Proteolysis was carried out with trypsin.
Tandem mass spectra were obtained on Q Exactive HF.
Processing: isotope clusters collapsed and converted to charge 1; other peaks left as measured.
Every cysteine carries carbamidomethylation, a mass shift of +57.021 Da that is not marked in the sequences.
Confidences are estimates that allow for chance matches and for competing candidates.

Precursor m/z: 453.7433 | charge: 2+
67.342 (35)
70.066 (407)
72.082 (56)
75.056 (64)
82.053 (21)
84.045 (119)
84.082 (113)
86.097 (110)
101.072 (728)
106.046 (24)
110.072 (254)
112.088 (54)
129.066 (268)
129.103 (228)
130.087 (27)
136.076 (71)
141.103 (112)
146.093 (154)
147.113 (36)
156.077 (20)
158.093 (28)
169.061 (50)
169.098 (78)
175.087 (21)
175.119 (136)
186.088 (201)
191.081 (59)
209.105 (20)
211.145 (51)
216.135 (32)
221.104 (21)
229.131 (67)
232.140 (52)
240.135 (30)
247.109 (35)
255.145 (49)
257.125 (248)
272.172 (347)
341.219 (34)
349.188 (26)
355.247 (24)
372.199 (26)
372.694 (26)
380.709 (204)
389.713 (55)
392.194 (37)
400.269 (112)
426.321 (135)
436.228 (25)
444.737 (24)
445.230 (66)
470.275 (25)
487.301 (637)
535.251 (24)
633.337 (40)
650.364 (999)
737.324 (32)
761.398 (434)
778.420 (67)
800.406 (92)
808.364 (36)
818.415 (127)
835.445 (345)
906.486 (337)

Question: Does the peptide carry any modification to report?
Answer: No, there is none to report.

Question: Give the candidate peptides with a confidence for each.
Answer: AGQYSKPR
Reliability: confident, 99%

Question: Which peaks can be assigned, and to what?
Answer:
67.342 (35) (?)
70.066 (407) (P immonium)
72.082 (56) (?)
75.056 (64) (?)
82.053 (21) (?)
84.045 (119) (Q-NH3 immonium)
84.082 (113) (K-NH3 immonium)
86.097 (110) (?)
101.072 (728) (a2)
106.046 (24) (?)
110.072 (254) (?)
112.088 (54) (R-NH3 immonium)
129.066 (268) (b2)
129.103 (228) (?)
130.087 (27) (?)
136.076 (71) (Y immonium)
141.103 (112) (?)
146.093 (154) (?)
147.113 (36) (?)
156.077 (20) (?)
158.093 (28) (y1-NH3)
169.061 (50) (?)
169.098 (78) (?)
175.087 (21) (?)
175.119 (136) (y1)
186.088 (201) (internal GQ)
191.081 (59) (?)
209.105 (20) (?)
211.145 (51) (?)
216.135 (32) (internal SK)
221.104 (21) (?)
229.131 (67) (a3)
232.140 (52) (?)
240.135 (30) (?)
247.109 (35) (?)
255.145 (49) (y2-NH3)
257.125 (248) (b3)
272.172 (347) (y2)
341.219 (34) (?)
349.188 (26) (?)
355.247 (24) (?)
372.199 (26) (?)
372.694 (26) (?)
380.709 (204) (y6-H2O^2)
389.713 (55) (y6^2)
392.194 (37) (?)
400.269 (112) (y3)
426.321 (135) (?)
436.228 (25) (?)
444.737 (24) (precursor-H2O^2)
445.230 (66) (precursor-NH3^2)
470.275 (25) (y4-NH3)
487.301 (637) (y4)
535.251 (24) (?)
633.337 (40) (y5-NH3)
650.364 (999) (y5)
737.324 (32) (?)
761.398 (434) (y6-NH3)
778.420 (67) (y6)
800.406 (92) (?)
808.364 (36) (?)
818.415 (127) (y7-NH3)
835.445 (345) (y7)
906.486 (337) (precursor)